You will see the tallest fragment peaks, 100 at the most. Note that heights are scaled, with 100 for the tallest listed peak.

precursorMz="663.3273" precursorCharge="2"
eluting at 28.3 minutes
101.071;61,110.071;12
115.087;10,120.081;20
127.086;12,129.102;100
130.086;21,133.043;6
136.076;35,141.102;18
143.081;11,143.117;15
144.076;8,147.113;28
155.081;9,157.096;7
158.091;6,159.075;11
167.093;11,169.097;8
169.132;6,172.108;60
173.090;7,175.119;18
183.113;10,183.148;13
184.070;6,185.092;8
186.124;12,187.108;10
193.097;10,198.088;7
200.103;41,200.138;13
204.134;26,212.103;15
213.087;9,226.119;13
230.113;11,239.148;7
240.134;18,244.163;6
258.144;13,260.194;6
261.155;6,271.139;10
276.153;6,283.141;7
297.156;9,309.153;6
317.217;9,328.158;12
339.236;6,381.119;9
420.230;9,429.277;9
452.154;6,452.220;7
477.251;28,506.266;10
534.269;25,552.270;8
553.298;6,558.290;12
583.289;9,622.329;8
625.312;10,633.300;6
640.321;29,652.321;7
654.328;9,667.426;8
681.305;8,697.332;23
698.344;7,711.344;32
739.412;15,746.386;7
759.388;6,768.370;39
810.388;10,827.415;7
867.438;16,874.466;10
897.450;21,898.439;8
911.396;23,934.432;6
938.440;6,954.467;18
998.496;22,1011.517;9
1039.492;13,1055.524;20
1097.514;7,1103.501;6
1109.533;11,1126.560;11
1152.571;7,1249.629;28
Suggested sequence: [+57.0215]-AAQTSVAYGC[+57.0215]IK
Est. probability: 55%
Could also be: anything else, probability 45%
Fragment ions:
mz,ion
101.071,a1
129.102,y1-18
130.086,y1-17
133.043,Imm-C(cam)
136.076,Imm-Y
147.113,y1
172.108,a2
200.103,b2
240.134,int SVA-18
258.144,int SVA
260.194,y2
328.158,b3
420.230,y3
477.251,y4
640.321,y5
654.328,precursor-18^2
711.344,y6
897.450,y8
998.496,y9
1109.533,y10-17
1126.560,y10

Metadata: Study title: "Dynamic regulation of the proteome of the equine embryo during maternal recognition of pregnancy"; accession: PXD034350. Sample species: Equus caballus. Embryo samples concentrated on 10K Amicon filters, short SDS-PAGE, in-gel reduction, alkylation, LysC and trypsin digestion; nano-LC on a 50 cm C18 EasySpray column coupled to a Q Exactive HF-X, data-dependent acquisition, MaxQuant analysis. Protein digestion was performed with trypsin. Fragmentation was carried out by HCD.